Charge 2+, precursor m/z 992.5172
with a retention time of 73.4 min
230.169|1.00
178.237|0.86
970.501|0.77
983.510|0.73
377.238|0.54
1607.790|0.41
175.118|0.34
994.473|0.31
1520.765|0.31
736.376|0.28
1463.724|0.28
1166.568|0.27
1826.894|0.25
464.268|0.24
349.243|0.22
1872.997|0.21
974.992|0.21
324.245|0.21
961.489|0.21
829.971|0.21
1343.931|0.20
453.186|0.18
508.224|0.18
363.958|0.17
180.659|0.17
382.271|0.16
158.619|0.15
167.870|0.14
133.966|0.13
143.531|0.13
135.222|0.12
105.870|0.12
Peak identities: y1 (175.12), y15 (1463.72), y16 (1520.77), y17 (1607.79), b1 (377.24), b2 (464.27), b5 (736.38), b8 (994.47), b10 (1166.57), a1 (349.24), p-H2O++ (983.51), cleaved tag (230.17)
Top candidate: (+229.16)-FSGTNSGNTATLTISGAR 90%
Modifications: a TMT 6/10/11-plex tag on the N-terminus
Chemical formula: C80[13C]4H139N24[15N]O30
Mass error: -1.3 ppm
Explained intensity: 51%
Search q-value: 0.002
Residues whose order the peaks leave open: T4-N5, S6-N8, T9-A10, T11-A17

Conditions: The material is from Felis catus. Sample conditions: material: kidney cortex. The digestion used trypsin. The instrument used was Orbitrap Fusion Lumos.